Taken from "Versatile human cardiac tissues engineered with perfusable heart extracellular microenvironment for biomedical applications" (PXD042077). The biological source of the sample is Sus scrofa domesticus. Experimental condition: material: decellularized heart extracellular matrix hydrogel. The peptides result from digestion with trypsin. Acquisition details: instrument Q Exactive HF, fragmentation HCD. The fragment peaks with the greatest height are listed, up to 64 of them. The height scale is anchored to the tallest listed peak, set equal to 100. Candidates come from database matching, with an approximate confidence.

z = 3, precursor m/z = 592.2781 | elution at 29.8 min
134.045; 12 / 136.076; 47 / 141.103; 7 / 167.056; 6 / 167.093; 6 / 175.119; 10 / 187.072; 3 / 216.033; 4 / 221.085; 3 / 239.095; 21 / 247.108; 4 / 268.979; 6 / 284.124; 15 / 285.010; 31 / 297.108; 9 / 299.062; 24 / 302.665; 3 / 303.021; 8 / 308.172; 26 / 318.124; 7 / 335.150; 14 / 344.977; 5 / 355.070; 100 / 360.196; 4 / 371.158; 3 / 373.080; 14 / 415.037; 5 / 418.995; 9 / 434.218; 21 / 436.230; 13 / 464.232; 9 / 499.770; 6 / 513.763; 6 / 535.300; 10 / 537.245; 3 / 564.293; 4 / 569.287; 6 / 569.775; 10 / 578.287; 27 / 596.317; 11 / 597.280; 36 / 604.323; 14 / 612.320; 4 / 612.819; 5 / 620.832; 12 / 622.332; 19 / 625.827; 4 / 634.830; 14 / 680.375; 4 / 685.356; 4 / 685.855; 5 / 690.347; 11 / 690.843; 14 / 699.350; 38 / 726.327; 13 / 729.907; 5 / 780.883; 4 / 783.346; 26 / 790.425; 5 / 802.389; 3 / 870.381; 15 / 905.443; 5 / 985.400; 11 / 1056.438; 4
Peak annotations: y1 175.119, y2 335.150, y3 434.218, y4 597.280, y5 726.327, y6 783.346, y7 870.381, y8 985.400, y9 1056.438, b2 308.172, b3 436.230, b4 535.300, b5 622.332, b6^2 360.196, b7 790.425, b8 905.443, y2-NH3 318.124, b5-H2O 604.323, b5-H2O^2 302.665, PAD internal 284.124, SPAD internal 371.158, immonium Y 136.076
Candidate: (+57.02)-LHQVSPADSGEYVC(+57.02)R (55%) / LH(+57.02)QVSPADSGEYVC(+57.02)R (20%)
Observed mass: 1773.812 Da